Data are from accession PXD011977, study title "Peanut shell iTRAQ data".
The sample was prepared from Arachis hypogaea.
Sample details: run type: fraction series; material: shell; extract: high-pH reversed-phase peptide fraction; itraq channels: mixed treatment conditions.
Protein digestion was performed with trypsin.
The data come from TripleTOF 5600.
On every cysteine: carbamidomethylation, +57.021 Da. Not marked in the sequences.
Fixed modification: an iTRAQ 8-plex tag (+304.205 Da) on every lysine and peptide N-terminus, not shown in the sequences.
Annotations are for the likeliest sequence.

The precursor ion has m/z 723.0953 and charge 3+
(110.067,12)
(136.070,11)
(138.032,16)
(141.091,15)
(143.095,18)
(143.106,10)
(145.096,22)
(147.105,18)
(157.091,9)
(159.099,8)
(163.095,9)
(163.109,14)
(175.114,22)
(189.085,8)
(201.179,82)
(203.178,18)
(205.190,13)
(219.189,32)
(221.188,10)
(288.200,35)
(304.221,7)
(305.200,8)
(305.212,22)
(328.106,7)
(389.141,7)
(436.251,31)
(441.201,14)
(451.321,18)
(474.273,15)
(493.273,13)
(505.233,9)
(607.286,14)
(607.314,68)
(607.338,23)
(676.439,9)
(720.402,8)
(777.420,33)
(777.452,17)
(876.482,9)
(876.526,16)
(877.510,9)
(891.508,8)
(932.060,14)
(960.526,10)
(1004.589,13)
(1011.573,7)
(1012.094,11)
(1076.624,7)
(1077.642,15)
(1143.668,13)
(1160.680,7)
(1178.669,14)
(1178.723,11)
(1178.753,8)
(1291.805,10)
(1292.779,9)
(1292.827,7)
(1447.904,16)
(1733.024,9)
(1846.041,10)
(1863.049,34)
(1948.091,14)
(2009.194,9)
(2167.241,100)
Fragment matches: 288.200: y2; 474.273: y4; 1077.642: y7; 1178.669: y8; 436.251: b1; 493.273: b2; 607.314: b3; 720.402: b4; 777.420: b5; 876.482: b6; 1160.680: y8-H2O; 1733.024: b12-H2O; 1863.049: b13-NH3; 2167.241: precursor; 305.212: cleaved tag
Candidate sequences:
  MGNIGVITGNKGEIR 0.99
Elemental formula: C79[13C]14H163N27[15N]2O27S; Theoretical neutral mass: 2166.2404 Da; Explained intensity: 38%; Bonds covered: 10 of 14; Order not shown by the fragments: G9-K11, G12-E13, I14-R15